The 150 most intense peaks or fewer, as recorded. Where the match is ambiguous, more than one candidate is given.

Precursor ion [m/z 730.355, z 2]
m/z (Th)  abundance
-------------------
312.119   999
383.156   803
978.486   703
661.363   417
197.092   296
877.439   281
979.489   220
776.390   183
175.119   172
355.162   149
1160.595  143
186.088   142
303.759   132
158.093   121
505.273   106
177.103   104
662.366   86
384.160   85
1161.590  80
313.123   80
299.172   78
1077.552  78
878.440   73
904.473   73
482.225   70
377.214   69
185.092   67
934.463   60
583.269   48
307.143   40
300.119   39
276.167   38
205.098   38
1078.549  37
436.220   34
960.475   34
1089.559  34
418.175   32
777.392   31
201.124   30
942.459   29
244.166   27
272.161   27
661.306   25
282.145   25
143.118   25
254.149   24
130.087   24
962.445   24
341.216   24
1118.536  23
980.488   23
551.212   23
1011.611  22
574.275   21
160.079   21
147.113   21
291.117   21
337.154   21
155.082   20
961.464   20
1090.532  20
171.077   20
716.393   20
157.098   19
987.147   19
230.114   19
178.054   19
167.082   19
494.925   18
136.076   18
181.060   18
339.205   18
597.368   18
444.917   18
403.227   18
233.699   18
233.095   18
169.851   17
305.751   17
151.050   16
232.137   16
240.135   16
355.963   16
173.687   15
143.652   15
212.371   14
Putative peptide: VN[Ammonia-loss]DAVTTDGVQTTR (75%); alternatively something unlisted (25%)
Neutral mass: 1458.695 Da
Matched peaks: 157.098 is internal GV, 158.093 is y1-NH3+, 175.119 is y1+, 197.092 is b2+, 201.124 is internal VT, 230.114 is internal QT, 254.149 is internal AVT-H2O, 272.161 is internal AVT, 276.167 is y2+, 312.119 is b3+, 313.123 is b3+ isotope, 355.162 is a4+, 377.214 is y3+, 383.156 is b4+, 384.160 is b4+ isotope, 482.225 is b5+, 505.273 is y4+, 583.269 is b6+, 661.363 is y6+, 662.366 is y6+ isotope, 776.390 is y7+, 777.392 is y7+ isotope, 877.439 is y8+, 878.440 is y8+ isotope, 960.475 is y9-H2O+, 961.464 is y9-NH3+, 978.486 is y9+, 979.489 is y9+ isotope, 980.488 is y9+ 2nd isotope, 1077.552 is y10+, 1078.549 is y10+ isotope

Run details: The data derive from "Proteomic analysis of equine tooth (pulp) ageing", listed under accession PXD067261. Biological source: Equus caballus. Recorded for this sample: material: dental pulp of cheek tooth; extract: guanidine hydrochloride extract. Digest: trypsin. Which instrument? Q Exactive HF.